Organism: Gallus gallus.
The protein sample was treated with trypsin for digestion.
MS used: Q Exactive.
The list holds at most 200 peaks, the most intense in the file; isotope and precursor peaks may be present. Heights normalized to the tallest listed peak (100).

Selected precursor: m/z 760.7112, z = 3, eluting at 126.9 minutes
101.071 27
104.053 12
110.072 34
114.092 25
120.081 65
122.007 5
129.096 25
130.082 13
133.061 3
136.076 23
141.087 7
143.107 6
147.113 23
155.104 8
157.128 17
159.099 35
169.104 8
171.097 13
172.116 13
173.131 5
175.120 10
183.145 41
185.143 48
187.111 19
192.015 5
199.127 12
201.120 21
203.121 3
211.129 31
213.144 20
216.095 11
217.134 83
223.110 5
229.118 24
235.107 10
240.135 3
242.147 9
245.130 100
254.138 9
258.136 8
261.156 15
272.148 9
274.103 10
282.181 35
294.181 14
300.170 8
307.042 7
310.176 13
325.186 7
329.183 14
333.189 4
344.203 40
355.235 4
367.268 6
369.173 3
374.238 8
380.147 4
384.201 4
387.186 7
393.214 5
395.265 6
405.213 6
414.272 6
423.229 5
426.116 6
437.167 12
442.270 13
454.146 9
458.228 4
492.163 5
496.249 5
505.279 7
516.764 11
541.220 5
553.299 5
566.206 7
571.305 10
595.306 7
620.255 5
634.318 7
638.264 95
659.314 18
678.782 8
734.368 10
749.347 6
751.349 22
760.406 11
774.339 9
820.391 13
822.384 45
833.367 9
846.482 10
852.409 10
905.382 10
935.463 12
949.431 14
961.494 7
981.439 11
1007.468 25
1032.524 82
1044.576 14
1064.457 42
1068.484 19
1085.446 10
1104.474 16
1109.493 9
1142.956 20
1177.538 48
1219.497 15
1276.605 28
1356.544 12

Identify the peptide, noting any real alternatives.
LASAVEYSADIQPIALPSSC[+45.9877]AK [99%]

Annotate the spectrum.
101.071 (imm(Q)) | 136.076 (imm(Y)) | 147.113 (y1) | 274.103 (SAD internal) | 282.181 (PIA internal) | 325.186 (b4-H2O) | 329.183 (ASAV internal) | 380.147 (EYS internal) | 387.186 (SAVE internal) | 395.265 (PIAL internal) | 414.272 (a5) | 437.167 (YSAD internal) | 442.270 (b5) | 516.764 (y10++) | 553.299 (b6-H2O) | 571.305 (b6) | 620.255 (y6-H2O) | 638.264 (y6) | 734.368 (b7) | 751.349 (y7) | 822.384 (y8) | 935.463 (y9) | 1007.468 (b10) | 1032.524 (y10)

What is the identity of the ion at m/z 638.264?
The peak at m/z 638.264 is the ion y6, which here means the last 6 residues (PSSCAK), charge 1+.

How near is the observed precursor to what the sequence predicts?
The deviation from the calculated m/z of 760.7132 is -2.6 ppm.

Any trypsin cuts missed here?
Missed cleavages: none.

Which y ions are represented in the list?
y1, y6, y7, y8, y9 and y10.